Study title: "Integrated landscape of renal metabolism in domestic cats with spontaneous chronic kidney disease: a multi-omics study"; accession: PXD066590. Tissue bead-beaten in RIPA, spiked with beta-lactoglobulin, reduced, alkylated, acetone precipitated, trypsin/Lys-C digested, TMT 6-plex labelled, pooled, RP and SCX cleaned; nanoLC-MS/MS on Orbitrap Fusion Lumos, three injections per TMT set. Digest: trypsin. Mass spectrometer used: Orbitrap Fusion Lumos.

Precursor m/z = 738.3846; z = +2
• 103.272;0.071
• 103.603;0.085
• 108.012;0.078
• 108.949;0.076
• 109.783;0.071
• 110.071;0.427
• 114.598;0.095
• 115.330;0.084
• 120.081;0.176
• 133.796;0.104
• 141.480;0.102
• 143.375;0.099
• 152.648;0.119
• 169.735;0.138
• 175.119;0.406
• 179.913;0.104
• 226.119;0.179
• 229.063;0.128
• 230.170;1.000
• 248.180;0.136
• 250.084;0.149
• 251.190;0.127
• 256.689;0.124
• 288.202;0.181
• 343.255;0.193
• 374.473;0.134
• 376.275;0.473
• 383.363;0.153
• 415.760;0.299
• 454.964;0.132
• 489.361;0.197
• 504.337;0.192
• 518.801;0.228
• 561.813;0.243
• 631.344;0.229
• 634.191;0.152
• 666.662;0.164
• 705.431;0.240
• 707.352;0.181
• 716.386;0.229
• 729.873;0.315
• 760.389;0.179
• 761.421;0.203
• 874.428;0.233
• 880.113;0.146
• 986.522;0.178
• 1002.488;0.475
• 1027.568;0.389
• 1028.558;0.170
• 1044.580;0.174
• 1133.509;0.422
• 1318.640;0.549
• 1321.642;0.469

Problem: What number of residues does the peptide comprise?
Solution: 9 residues.

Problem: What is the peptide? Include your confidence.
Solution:
  (tmt)-LC(cam)QENQWLR (0.99)

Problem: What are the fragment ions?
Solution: 175.119 = y1, 230.170 = cleaved tag, 288.202 = y2, 343.255 = b1, 631.344 = b3, 716.386 = y5, 729.873 = p-17^2, 760.389 = b4, 874.428 = b5, 1002.488 = b6, 1133.509 = y8

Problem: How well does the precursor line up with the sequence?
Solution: Theoretical m/z = 738.3850, thus error = -0.5 ppm.

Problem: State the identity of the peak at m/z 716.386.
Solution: m/z 716.386 is identified as y5, representing the last 5 residues (NQWLR), charge 1+.

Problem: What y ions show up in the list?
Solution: y1, y2, y5 and y8.